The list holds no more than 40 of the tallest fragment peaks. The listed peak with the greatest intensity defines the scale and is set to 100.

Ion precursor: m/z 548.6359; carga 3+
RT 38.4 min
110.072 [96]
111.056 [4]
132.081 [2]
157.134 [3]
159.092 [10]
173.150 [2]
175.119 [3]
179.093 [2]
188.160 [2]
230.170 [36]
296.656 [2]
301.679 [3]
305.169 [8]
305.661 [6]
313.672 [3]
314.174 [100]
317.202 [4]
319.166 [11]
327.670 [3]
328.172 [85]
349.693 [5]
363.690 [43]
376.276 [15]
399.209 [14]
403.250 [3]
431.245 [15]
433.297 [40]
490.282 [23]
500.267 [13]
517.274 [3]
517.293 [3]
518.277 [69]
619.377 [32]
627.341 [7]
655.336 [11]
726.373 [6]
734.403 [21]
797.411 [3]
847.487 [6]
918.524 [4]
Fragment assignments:
| m/z | ion |
|---|---|
| 376.28 | y1 +K[+229.1629] |
| 433.30 | y2 +G |
| 619.38 | y3 +W |
| 734.40 | y4 +D |
| 847.49 | y5 +I |
| 918.52 | y6 +A |
| 317.20 | b1 +[+229.1629]-S |
| 431.25 | b2 +N |
| 518.28 | b3 +S |
| 655.34 | b4 +H |
| 328.17 | b4 2+ |
| 726.37 | b5 +A |
| 363.69 | b5 2+ |
| 797.41 | b6 +A |
| 399.21 | b6 2+ |
| 301.68 | y3-NH3 2+ |
| 500.27 | b3-H2O |
| 319.17 | b4-H2O 2+ |
| 403.25 | a2 |
| 490.28 | a3 |
| 627.34 | a4 |
| 110.07 | immonium H |
| 159.09 | immonium W |
| 230.17 | intact tag |
Proposed peptide: [+229.1629]-SNSHAAIDWGK[+229.1629] [99%]
Mods: a TMT 6/10/11-plex tag on the N-terminus and a TMT 6/10/11-plex tag on K11; Formula: C67[13C]8H116N18[15N]2O21; Calculated mass: 1642.8833 Da; From protein: Transcription elongation factor SPT6 (SUPT6H, Q7KZ85); Protein positions: 1666-1676; Precursor neutral mass: 1642.886 Da; Order not fixed by the main ion series: none

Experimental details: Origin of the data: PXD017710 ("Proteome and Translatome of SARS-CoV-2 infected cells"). The material is from Homo sapiens. Digested with trypsin. Acquisition details: instrument Q Exactive HF, fragmentation HCD.